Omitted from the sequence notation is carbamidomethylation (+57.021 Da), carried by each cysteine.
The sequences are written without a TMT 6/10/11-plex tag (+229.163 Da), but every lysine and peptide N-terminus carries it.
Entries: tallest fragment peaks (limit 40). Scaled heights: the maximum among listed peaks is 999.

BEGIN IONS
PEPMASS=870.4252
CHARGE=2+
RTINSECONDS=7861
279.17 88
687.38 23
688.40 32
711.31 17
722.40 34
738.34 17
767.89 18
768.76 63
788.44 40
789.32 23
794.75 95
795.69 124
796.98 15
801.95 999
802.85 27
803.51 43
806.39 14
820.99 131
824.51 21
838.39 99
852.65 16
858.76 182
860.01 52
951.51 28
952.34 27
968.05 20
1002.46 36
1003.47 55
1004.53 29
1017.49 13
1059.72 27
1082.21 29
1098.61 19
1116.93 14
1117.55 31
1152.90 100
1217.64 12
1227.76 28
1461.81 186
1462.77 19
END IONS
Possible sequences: {"VSATSIYFESM[Oxidation]PY": "moderate, 75%"}
Precursor neutral mass: 1738.836 Da
Ions assigned:
| m/z | ion |
|---|---|
| 279.17 | y2 |
| 788.44 | b6 |
| 951.51 | b7 |
| 1098.61 | b8 |
| 1227.76 | b9 |
| 1461.81 | b11 |
| 1462.77 | b11 isotope |

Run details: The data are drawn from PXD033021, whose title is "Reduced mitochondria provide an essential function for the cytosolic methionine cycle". Source species: Paratrimastix pyriformis. Sample conditions: material: cells; tmt channels: differential centrifugation subcellular fractions (LOPIT). The protease used was trypsin. Peptides were fragmented with CID and the spectra were recorded on Orbitrap Fusion. Fragment masses are of low resolution, good to about 0.5 m/z.